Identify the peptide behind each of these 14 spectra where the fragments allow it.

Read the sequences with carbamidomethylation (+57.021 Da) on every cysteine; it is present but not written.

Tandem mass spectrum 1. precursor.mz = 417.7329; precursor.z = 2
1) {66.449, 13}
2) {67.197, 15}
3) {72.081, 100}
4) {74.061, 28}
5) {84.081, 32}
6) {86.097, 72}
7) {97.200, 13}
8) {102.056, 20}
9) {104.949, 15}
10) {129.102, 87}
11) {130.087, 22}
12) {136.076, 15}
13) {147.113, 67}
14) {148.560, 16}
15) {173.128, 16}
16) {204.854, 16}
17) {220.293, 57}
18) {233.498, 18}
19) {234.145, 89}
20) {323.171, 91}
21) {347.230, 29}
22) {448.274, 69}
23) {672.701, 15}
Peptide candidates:
1) EGTVTLSK (confidence 0.85)
PTMs: none; Elemental formula: C35H63N9O14; Measured neutral mass: 833.451 Da
Peaks accounted for: 72.081 is imm. V; 74.061 is imm. T; 84.081 is imm. K-17; 86.097 is imm. L/I; 102.056 is a1; 129.102 is y1-18; 130.087 is y1-17; 147.113 is y1; 234.145 is y2; 347.230 is y3; 448.274 is y4

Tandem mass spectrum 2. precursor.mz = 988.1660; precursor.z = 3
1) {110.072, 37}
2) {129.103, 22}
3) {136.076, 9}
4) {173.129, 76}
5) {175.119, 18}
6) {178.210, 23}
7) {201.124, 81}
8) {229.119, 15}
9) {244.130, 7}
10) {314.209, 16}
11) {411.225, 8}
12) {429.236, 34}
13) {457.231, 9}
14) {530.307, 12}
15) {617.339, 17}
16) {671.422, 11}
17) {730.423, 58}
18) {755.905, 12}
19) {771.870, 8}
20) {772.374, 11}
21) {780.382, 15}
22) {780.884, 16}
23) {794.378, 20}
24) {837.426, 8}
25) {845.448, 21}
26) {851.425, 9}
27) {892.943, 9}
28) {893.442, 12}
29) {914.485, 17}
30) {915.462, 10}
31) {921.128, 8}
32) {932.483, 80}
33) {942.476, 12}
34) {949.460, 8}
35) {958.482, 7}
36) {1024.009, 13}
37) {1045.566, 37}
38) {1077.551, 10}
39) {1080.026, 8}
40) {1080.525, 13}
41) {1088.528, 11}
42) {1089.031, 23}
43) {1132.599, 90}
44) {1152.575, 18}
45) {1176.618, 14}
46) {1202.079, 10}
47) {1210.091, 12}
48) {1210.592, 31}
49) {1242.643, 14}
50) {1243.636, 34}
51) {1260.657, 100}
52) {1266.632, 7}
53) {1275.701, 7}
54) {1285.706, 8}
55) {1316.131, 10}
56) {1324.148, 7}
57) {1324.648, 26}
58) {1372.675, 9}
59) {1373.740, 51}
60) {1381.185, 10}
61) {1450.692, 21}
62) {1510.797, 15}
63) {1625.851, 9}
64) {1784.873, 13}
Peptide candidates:
1) SLLDLDKEYVCNHLQSISDLSGANLR selected as M+2 (confidence 0.99)
PTMs: only the fixed ones; Elemental formula: C126H206N36O44S; Measured neutral mass: 2961.476 Da (M+2 peak)
Peaks accounted for: 110.072 is imm. H; 136.076 is imm. Y; 173.129 is a2; 175.119 is y1; 201.124 is b2; 229.119 is internal LD; 244.130 is internal DK; 314.209 is b3; 411.225 is b4-18; 429.236 is b4; 457.231 is internal LDLD; 530.307 is y5; 617.339 is y6; 730.423 is y7; 755.905 is y14^2; 794.378 is b13^2; 845.448 is y8; 892.943 is y16^2; 893.442 is y16^2 iso1; 914.485 is b8; 915.462 is y9-17; 932.483 is y9; 942.476 is y17^2; 949.460 is b16-18^2; 958.482 is y25^3; 1024.009 is y18^2; 1045.566 is y10; 1077.551 is b9; 1080.026 is y19-17^2; 1080.525 is y19-17^2 iso1; 1088.528 is y19^2; 1089.031 is y19^2 iso1; 1132.599 is y11; 1152.575 is y20^2; 1176.618 is b10; 1210.091 is y21^2; 1210.592 is y21^2 iso1; 1242.643 is y12-18; 1243.636 is y12-17; 1260.657 is y12; 1266.632 is y22^2; 1324.148 is y23^2; 1324.648 is y23^2 iso1; 1373.740 is y13; 1450.692 is b12; 1510.797 is y14; 1784.873 is y16

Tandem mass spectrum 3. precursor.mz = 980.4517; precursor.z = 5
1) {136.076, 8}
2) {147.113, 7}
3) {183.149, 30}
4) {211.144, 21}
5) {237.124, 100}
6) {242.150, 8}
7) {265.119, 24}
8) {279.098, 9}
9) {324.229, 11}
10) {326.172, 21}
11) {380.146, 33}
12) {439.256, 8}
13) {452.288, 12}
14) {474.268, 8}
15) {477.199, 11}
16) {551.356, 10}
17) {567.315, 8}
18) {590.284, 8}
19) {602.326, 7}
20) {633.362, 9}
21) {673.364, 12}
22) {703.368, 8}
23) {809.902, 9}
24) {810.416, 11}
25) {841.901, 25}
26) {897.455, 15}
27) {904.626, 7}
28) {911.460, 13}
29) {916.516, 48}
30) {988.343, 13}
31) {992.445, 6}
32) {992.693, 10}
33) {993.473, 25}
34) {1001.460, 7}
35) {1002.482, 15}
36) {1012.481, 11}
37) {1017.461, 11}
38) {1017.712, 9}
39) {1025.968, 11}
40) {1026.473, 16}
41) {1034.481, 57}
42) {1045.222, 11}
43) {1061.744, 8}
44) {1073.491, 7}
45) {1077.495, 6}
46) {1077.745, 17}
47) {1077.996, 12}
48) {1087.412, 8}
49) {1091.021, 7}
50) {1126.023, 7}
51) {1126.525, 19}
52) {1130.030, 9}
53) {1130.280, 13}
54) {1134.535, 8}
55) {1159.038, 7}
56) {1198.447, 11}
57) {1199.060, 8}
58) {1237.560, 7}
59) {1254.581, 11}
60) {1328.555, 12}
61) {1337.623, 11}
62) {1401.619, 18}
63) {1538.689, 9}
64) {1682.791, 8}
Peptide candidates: no peptide assigned
Measured neutral mass: 4897.222 Da

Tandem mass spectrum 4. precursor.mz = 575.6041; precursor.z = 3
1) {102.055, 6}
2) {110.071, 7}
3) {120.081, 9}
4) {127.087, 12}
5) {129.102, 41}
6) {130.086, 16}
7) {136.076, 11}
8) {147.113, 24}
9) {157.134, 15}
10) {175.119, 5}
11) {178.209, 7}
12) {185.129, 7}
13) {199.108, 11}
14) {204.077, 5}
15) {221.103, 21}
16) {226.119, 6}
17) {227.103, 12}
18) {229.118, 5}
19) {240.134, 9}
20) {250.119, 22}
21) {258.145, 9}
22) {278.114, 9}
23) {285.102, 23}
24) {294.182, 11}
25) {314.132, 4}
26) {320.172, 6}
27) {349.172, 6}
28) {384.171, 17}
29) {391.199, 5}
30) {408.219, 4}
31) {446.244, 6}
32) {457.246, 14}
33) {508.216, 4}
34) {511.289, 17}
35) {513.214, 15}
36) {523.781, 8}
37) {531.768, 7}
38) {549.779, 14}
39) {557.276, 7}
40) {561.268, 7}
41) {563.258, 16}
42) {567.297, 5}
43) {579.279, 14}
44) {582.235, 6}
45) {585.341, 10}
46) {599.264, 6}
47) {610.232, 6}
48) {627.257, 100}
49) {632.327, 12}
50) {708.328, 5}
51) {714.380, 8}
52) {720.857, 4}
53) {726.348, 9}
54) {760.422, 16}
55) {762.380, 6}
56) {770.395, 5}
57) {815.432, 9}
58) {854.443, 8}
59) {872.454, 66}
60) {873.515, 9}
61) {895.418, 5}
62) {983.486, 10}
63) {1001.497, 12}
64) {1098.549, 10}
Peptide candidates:
1) M[Oxidation]HVENPEGTEKYFK (confidence 0.99)
PTMs: oxidation on M1; Elemental formula: C76H113N19O25S; Measured neutral mass: 1723.790 Da
Peaks accounted for: 102.055 is imm. E; 110.071 is imm. H; 120.081 is imm. F; 129.102 is y1-18; 130.086 is y1-17; 136.076 is imm. Y; 147.113 is y1; 199.108 is internal PE-28; 221.103 is b2-64; 227.103 is internal PE; 229.118 is internal VE; 240.134 is internal EK-18; 258.145 is internal EK; 285.102 is b2; 294.182 is y2; 314.132 is b5^2; 320.172 is b3-64; 384.171 is b3; 408.219 is y6^2; 457.246 is y3; 513.214 is b4; 549.779 is y9^2; 563.258 is b5-64; 585.341 is y4; 599.264 is a5; 610.232 is b5-17; 627.257 is b5; 714.380 is y5; 720.857 is y12^2; 815.432 is y6; 854.443 is y7-18; 872.454 is y7; 983.486 is y8-18; 1001.497 is y8; 1098.549 is y9

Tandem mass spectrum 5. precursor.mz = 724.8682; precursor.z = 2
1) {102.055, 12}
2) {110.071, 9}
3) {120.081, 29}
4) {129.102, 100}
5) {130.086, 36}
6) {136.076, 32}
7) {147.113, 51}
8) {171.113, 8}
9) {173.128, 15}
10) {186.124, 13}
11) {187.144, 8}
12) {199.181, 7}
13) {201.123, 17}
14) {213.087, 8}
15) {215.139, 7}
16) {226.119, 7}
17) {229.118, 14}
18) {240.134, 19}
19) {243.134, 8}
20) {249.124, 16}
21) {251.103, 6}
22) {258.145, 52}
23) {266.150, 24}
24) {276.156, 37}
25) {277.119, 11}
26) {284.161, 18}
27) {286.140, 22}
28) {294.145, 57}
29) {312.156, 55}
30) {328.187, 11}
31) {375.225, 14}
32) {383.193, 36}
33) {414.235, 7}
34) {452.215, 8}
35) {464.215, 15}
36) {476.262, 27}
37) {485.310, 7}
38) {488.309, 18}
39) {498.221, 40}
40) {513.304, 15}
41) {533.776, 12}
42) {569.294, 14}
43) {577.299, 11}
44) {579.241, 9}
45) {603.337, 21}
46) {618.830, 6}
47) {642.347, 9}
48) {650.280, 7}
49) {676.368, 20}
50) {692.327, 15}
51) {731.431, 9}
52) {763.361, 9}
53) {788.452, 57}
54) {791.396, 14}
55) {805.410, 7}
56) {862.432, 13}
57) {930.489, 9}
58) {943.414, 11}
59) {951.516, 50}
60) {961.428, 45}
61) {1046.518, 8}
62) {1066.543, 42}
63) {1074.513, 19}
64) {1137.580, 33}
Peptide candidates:
1) [Acetyl]-KN[Deamidated]NTSEMIIVEK (confidence 0.95)
PTMs: acetylation on the N-terminus and deamidation on N2; Elemental formula: C61H105N15O23S; Measured neutral mass: 1447.722 Da
Peaks accounted for: 102.055 is imm. E; 129.102 is y1-18; 130.086 is y1-17; 147.113 is y1; 171.113 is b1; 258.145 is a2; 276.156 is y2; 286.140 is b2; 375.225 is y3; 488.309 is y4; 930.489 is y8-18; 943.414 is b8-18; 961.428 is b8; 1046.518 is a9; 1074.513 is b9

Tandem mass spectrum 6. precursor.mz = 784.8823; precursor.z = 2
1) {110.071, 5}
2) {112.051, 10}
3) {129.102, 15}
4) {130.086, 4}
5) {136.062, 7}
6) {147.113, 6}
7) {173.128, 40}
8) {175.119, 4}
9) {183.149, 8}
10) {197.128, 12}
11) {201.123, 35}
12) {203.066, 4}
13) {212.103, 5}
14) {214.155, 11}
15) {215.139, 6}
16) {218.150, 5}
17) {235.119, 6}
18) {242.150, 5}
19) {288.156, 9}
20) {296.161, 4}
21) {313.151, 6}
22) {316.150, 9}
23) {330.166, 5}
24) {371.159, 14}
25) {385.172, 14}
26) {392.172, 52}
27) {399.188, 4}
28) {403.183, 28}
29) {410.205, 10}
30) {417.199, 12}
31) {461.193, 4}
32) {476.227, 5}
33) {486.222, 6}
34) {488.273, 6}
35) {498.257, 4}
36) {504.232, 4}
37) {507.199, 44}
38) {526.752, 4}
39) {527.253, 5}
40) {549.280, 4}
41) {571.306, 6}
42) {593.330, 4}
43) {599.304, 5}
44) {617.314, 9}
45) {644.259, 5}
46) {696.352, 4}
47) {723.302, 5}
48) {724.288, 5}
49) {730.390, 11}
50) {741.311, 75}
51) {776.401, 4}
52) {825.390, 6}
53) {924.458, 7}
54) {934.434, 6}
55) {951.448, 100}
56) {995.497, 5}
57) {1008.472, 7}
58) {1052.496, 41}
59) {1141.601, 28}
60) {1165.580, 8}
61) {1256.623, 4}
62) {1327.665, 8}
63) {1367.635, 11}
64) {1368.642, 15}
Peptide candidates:
1) SISDITPIPHN[Deamidated]GCR selected as M+1 (confidence 0.99)
PTMs: deamidation on N11; Elemental formula: C65H106N20O23S; Measured neutral mass: 1567.750 Da (M+1 peak)
Peaks accounted for: 110.071 is imm. H; 173.128 is a2; 175.119 is y1; 197.128 is internal IT-18; 201.123 is b2; 203.066 is internal SD; 215.139 is internal IT; 235.119 is internal PH; 288.156 is b3; 316.150 is internal ISD; 330.166 is internal DIT; 385.172 is b4-18; 392.172 is y3; 403.183 is b4; 417.199 is internal SDIT; 476.227 is y8^2; 498.257 is b5-18; 507.199 is y4; 526.752 is y9^2; 527.253 is y9^2 iso1; 599.304 is b6-18; 617.314 is b6; 644.259 is y5; 696.352 is b7-18; 724.288 is y6-17; 741.311 is y6; 951.448 is y8; 1052.496 is y9; 1165.580 is y10; 1367.635 is y12; 1368.642 is y12 iso1

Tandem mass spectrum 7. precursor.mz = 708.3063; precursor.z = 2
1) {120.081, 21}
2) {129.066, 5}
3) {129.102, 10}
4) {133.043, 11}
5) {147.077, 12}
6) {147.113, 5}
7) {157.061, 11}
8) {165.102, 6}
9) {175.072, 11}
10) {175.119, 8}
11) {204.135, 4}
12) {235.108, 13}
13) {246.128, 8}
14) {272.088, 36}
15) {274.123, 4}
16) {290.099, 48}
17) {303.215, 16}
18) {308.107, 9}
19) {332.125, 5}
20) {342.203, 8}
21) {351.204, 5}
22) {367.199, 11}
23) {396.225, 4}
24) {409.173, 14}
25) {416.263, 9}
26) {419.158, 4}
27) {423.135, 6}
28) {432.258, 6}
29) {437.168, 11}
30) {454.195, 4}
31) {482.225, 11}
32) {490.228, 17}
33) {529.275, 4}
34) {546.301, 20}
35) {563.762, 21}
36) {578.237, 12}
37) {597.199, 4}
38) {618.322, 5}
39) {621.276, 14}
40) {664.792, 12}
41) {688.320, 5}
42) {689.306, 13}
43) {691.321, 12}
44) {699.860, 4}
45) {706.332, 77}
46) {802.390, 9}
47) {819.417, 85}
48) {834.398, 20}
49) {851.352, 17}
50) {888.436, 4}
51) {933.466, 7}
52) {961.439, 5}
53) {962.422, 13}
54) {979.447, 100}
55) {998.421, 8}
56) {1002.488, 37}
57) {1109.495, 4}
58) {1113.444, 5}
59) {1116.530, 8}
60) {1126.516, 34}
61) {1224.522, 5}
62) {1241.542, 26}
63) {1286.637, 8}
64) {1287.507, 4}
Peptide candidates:
1) SSDFCLCNERK (confidence 0.99)
PTMs: only the fixed ones; Elemental formula: C56H90N18O21S2; Measured neutral mass: 1414.598 Da
Peaks accounted for: 120.081 is imm. F; 129.102 is y1-18; 133.043 is imm. C(cam); 147.077 is a2; 147.113 is y1; 157.061 is b2-18; 175.072 is b2; 246.128 is internal CL-28; 272.088 is b3-18; 274.123 is internal CL; 290.099 is b3; 303.215 is y2; 308.107 is internal FC; 409.173 is a4; 419.158 is b4-18; 423.135 is internal DFC; 432.258 is y3; 437.168 is b4; 490.228 is y7^2; 529.275 is y4-17; 546.301 is y4; 563.762 is y8^2; 597.199 is b5; 621.276 is y9^2; 664.792 is y10^2; 688.320 is y5-18; 689.306 is y5-17; 706.332 is y5; 802.390 is y6-17; 819.417 is y6; 961.439 is y7-18; 962.422 is y7-17; 979.447 is y7; 1109.495 is y8-17; 1126.516 is y8; 1224.522 is y9-17; 1241.542 is y9

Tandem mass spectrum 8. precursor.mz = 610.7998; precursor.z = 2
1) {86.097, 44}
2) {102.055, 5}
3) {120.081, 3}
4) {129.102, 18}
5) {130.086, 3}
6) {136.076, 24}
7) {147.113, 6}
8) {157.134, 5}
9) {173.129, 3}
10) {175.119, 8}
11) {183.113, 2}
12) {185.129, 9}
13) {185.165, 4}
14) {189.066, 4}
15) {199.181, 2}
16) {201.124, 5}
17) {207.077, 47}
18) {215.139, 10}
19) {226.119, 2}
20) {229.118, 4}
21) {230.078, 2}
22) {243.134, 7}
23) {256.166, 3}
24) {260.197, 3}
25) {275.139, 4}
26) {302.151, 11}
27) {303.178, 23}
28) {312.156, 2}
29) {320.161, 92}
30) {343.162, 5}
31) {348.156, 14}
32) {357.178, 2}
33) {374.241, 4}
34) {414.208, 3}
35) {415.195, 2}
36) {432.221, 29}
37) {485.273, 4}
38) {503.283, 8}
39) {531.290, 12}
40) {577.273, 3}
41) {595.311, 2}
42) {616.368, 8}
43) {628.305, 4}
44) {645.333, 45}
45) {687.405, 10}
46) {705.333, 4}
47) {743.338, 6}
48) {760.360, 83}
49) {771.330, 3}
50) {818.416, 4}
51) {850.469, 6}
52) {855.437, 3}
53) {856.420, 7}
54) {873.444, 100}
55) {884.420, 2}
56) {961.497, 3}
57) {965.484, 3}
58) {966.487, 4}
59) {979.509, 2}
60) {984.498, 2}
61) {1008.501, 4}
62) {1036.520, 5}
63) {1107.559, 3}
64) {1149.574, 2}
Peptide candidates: no confident match
Measured neutral mass: 1219.585 Da

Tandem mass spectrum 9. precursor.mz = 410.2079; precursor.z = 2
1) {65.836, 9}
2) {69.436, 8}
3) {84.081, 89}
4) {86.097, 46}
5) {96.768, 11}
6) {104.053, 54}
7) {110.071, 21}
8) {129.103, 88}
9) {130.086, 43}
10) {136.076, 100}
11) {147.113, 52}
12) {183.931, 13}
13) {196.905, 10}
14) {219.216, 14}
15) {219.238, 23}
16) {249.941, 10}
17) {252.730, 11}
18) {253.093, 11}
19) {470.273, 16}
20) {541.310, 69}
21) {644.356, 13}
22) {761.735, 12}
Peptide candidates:
1) N[Deamidated]YASVHK (confidence 0.65)
2) NYASVHK selected as M+1 (confidence 0.35)
Measured neutral mass: 818.401 Da
Peaks accounted for for the leading candidate: 84.081 is imm. K-17; 110.071 is imm. H; 129.103 is y1-18; 130.086 is y1-17; 136.076 is imm. Y; 147.113 is y1; 470.273 is y4; 541.310 is y5

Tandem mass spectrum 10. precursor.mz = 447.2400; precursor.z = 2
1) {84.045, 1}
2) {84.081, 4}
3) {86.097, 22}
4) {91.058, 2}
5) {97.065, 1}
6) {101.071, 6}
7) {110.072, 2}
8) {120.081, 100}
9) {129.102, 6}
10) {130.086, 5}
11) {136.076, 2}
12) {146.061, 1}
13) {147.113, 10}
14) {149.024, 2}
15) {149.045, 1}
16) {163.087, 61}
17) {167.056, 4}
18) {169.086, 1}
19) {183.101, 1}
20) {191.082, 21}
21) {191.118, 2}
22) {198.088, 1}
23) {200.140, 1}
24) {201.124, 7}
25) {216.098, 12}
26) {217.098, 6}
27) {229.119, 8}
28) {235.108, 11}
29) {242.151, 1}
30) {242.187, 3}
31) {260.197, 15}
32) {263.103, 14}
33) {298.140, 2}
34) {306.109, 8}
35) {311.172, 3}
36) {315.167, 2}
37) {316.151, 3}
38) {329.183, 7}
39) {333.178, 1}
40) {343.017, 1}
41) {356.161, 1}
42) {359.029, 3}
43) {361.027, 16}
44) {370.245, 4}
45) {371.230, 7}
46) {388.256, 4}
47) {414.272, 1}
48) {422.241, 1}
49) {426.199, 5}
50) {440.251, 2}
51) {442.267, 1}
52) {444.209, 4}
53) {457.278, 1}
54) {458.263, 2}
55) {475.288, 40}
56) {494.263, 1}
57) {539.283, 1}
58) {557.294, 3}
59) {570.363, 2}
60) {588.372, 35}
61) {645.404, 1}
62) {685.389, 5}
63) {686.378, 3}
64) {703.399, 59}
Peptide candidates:
1) [Acetyl]-FDLSQLK selected as M+1 (confidence 0.90)
PTMs: acetylation on the N-terminus; Elemental formula: C41H65N9O13; Measured neutral mass: 892.465 Da (M+1 peak)
Peaks accounted for: 84.045 is imm. Q-17; 84.081 is imm. K-17; 86.097 is imm. L/I; 101.071 is imm. Q; 120.081 is imm. F; 129.102 is y1-18; 130.086 is y1-17; 147.113 is y1; 198.088 is internal SQ-18; 201.124 is internal LS; 216.098 is internal SQ; 229.119 is internal DL; 242.151 is internal QL; 242.187 is y2-18; 260.197 is y2; 298.140 is internal DLS-18; 311.172 is internal LSQ-18; 316.151 is internal DLS; 329.183 is internal LSQ; 370.245 is y3-18; 371.230 is y3-17; 388.256 is y3; 442.267 is internal LSQL; 444.209 is internal DLSQ; 457.278 is y4-18; 458.263 is y4-17; 475.288 is y4; 570.363 is y5-18; 588.372 is y5; 685.389 is y6-18; 686.378 is y6-17; 703.399 is y6

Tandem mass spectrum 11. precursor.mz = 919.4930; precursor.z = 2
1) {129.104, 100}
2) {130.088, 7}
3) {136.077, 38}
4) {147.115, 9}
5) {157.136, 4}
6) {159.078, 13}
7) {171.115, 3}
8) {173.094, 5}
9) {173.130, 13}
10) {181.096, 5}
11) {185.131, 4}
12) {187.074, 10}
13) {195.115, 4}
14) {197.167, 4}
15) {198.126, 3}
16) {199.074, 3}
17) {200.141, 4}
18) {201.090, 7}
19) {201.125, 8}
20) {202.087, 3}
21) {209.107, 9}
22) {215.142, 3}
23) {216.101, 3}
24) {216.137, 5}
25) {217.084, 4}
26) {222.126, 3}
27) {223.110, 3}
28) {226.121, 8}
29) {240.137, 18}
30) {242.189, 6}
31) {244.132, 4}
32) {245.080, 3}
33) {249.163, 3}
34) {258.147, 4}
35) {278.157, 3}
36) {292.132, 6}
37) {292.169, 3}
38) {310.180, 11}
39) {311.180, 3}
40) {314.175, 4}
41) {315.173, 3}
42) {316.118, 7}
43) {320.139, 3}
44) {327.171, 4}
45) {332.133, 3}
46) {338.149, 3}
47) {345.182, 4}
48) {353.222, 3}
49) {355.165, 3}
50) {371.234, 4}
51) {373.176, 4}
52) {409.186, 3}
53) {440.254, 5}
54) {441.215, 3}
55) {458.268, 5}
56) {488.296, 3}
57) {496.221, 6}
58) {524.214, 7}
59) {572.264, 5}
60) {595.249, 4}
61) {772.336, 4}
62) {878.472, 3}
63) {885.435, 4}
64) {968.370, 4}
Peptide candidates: unknown
Measured neutral mass: 1836.971 Da

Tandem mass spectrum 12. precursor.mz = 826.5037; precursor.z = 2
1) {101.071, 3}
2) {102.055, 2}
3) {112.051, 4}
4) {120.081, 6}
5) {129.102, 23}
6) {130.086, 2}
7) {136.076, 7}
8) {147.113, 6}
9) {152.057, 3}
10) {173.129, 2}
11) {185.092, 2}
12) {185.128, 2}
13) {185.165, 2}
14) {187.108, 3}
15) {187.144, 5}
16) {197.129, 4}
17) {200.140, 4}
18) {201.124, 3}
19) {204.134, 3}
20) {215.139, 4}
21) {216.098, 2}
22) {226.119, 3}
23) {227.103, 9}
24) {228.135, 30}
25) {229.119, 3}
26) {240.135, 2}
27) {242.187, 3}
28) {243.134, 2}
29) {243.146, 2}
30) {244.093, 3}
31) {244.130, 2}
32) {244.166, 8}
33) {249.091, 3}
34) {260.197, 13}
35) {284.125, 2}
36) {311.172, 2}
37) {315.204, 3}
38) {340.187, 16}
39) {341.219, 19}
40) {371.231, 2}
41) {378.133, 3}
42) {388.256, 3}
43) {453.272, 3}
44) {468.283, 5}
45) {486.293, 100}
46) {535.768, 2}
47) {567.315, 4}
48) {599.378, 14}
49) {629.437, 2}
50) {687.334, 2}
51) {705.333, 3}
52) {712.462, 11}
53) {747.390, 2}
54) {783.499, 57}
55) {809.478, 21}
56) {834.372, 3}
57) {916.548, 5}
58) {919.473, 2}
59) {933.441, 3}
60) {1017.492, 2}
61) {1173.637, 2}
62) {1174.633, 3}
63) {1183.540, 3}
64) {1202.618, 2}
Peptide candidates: none found
Measured neutral mass: 1650.993 Da

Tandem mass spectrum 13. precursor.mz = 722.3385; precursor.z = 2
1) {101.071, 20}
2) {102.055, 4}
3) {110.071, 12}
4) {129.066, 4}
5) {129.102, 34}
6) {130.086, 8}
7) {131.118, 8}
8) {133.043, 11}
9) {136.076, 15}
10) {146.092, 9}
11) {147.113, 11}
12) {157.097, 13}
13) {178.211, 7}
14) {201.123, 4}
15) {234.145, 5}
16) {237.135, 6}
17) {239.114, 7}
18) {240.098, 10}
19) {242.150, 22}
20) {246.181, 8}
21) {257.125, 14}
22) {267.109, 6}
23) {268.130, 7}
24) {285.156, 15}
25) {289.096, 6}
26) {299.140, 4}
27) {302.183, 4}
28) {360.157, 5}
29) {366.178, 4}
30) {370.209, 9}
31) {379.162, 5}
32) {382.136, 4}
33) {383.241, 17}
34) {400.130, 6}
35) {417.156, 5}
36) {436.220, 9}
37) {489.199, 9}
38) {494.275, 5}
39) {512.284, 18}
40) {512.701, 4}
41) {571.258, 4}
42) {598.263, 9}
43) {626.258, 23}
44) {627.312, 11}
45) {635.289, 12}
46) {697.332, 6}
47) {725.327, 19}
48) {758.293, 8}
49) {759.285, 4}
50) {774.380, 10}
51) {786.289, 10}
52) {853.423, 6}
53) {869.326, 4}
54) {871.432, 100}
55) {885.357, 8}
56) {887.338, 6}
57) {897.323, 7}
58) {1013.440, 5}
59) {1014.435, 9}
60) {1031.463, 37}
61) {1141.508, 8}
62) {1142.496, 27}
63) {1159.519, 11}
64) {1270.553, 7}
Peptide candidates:
1) [Acetyl]-LQQCPFDEHVK selected as M+1 (confidence 0.85)
2) [Acetyl]-LQ[Deamidated]QCPFDEHVK (confidence 0.05)
PTMs: acetylation on the N-terminus; Elemental formula: C63H95N17O20S; Measured neutral mass: 1442.662 Da (M+1 peak)
Peaks accounted for for the leading candidate: 101.071 is imm. Q; 102.055 is imm. E; 110.071 is imm. H; 129.102 is y1-18; 130.086 is y1-17; 133.043 is imm. C(cam); 147.113 is y1; 237.135 is internal HV; 239.114 is internal EH-28; 246.181 is y2; 257.125 is internal QQ; 267.109 is internal EH; 289.096 is internal QC; 360.157 is internal PFD; 366.178 is internal EHV; 382.136 is internal DEH; 383.241 is y3; 417.156 is internal QQC; 436.220 is y7^2; 489.199 is internal PFDE; 494.275 is y4-18; 512.284 is y4; 571.258 is y9-18^2; 626.258 is internal PFDEH; 627.312 is y5; 635.289 is y10-18^2; 725.327 is internal PFDEHV; 774.380 is y6; 853.423 is y7-18; 871.432 is y7; 1014.435 is y8-17; 1031.463 is y8; 1141.508 is y9-18; 1142.496 is y9-17; 1159.519 is y9; 1270.553 is y10-17

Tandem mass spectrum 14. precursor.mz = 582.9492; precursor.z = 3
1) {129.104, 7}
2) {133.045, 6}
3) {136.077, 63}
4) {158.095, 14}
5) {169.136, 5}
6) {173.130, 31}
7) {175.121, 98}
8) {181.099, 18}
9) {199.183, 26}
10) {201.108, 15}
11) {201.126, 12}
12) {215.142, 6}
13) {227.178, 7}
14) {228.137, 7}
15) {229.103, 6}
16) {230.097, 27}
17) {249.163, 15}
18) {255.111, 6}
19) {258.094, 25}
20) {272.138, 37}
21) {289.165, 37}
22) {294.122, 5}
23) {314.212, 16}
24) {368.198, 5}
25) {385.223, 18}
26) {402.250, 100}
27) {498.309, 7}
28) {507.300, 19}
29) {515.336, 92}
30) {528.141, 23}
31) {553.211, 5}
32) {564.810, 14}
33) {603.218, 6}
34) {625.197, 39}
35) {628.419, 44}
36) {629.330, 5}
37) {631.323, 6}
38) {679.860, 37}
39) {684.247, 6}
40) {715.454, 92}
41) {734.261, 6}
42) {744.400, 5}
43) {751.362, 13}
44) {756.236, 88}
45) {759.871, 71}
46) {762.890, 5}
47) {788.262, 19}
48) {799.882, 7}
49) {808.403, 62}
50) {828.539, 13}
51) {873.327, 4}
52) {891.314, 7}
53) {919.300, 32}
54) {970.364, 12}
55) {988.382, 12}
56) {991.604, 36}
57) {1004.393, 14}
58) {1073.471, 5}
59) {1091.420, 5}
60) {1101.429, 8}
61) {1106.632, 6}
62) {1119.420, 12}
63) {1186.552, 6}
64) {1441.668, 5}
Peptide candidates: unidentified
Measured neutral mass: 1745.826 Da

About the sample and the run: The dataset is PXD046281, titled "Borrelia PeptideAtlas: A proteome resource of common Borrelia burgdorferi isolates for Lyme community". Sampled organism(s): Borreliella burgdorferi. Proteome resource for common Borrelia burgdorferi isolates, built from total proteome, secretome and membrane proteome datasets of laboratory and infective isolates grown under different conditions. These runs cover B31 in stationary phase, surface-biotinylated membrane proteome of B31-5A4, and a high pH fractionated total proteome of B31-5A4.